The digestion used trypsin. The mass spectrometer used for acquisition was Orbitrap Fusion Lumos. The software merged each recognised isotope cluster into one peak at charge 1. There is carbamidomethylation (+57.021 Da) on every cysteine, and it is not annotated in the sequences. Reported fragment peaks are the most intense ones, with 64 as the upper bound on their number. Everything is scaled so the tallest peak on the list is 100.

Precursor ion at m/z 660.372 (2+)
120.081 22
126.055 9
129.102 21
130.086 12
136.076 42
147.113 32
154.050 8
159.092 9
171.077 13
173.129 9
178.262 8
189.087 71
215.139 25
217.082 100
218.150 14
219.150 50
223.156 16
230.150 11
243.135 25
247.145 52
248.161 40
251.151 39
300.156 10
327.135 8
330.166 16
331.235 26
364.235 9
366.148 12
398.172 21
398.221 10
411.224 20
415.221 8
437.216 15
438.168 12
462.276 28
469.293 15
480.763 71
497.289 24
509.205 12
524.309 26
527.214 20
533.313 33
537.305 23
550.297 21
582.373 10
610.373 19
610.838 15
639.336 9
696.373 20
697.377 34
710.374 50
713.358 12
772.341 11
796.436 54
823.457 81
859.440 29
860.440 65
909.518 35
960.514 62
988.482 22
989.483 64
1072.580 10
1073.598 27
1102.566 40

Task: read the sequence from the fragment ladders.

The precursor's neutral mass is 1318.729 Da, given m/z 660.372 and charge 2+.

Here is the y series, read from the C-terminus and starting from water plus a proton (19.018):
y1 147.113: +128.095 = K
y2 248.161: +101.048 = T
y3 411.224: +163.063 = Y
y4 524.309: +113.085 = L/I
y5 639.336: +115.027 = D
y6 710.374: +71.038 = A
y7 823.457: +113.083 = L/I
y8 960.514: +137.057 = H
y9 1073.598: +113.084 = L/I
End of the y ladder to MH+: 246.14 = a mass that would fit F + V

b series, reading in from the N-terminus, initial value a proton (1.007):
b2 247.145: +246.138 = a mass that would fit F + V
b4 497.289: +250.144 = a mass that would fit H + L/I
b5 610.373: +113.084 = L/I
b 796.436: +186.063 = a mass that would fit W, or A + D, or E + G
b 909.518: +113.082 = L/I
b 1072.580: +163.062 = Y
What is left from the last b ion to MH+ less water: 229.15 = a mass that would fit K + T

Sequence with mass gaps: [246.138]LHLADLYTK. L = Leu or Ile.

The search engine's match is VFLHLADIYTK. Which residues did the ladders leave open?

246.138 Da is VF, whose residues add up to 246.137.
Peptide mass: 1318.729 Da (calculated).

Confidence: 99%
Labelled peaks: 823.457 [y7], 480.763 [y8²⁺], 960.514 [y8], 796.436 [b7], 247.145 [b2], 219.150 [a2], 710.374 [y6], 136.076 [immonium Y], 248.161 [y2], 251.151 [int LH], 909.518 [b8], 147.113 [y1], 1073.598 [y9], 524.309 [y4], 497.289 [b4], 537.305 [y9²⁺], 120.081 [immonium F], 129.102 [y1-H2O], 411.224 [y3], 610.373 [b5], 223.156 [int LH-CO], 437.216 [int HLAD], 469.293 [a4], 610.838 [y10²⁺], 130.086 [y1-NH3], 230.150 [y2-H2O], 398.221 [int FLH], 1072.580 [b9], 300.156 [int LAD], 582.373 [a5], 364.235 [int LHL], 639.336 [y5]